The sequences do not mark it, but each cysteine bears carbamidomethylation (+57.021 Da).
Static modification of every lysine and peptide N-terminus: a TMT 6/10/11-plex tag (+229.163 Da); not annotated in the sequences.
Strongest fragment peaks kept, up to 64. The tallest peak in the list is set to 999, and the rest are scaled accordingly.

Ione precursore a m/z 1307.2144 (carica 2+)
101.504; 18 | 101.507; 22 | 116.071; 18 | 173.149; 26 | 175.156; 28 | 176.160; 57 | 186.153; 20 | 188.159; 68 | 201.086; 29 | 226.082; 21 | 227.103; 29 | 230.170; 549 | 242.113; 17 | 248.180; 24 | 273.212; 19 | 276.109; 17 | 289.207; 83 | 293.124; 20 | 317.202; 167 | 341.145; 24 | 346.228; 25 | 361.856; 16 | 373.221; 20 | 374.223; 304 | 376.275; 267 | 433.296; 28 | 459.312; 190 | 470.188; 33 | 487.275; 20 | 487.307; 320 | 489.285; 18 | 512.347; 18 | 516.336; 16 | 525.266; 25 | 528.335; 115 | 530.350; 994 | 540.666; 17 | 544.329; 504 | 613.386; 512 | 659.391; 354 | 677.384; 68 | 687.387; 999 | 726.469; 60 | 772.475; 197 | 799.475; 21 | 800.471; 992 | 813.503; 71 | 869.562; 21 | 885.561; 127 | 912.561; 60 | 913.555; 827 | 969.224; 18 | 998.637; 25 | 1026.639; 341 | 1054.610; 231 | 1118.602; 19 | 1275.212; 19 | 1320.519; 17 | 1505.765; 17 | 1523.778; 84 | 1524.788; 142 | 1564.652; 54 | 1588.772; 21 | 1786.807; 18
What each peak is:
mz,ion
376.275,y1 +K
433.296,y2 +G
530.350,y3 +P
677.384,y4 +M(+15.99)
1118.602,y9
317.202,b1 +S
374.223,b2 +G
487.307,b3 +L
544.329,b4 +G
687.387,b5 +E(+14.02)
800.471,b6 +L
913.555,b7 +I
1026.639,b8 +L
613.386,y4-CH4SO
726.469,y5-CH4SO
813.503,y6-CH4SO
1054.610,y9-CH4SO
289.207,a1
346.228,a2
459.312,a3
516.336,a4
659.391,a5
772.475,a6
885.561,a7
1275.212,precursor-CH4SO++
201.086,int GE(+14.02)
227.103,int PE
242.113,int PGS
341.145,int PEN
470.188,int PENE
230.170,cleaved tag
Top candidate: SGLGE(+14.02)LILPENEPGSSIM(+15.99)PGK (0.90)
PTMs: methylation on E5 and oxidation on M18
Formula: C109[13C]8H195N25[15N]2O37S
Explained intensity: 88%
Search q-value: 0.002
Taxon: Mus musculus
Precursor neutral mass: 2612.414 Da
Order not shown by the fragments: P9-E12, P13-I17

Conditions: Derived from Mus musculus. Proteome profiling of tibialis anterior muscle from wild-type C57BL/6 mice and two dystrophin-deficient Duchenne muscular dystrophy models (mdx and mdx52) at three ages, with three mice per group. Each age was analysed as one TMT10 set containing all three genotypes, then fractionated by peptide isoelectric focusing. Sample details: strain: C57BL/6 background; material: tibialis anterior muscle; health: mixed: healthy and Duchenne muscular dystrophy models; multiplexed genotypes: wild type, mdx, mdx52 (3 mice each); fraction: IEF fraction 58. The peptides result from digestion with trypsin. Spectra were acquired by HCD fragmentation; the instrument was Q Exactive.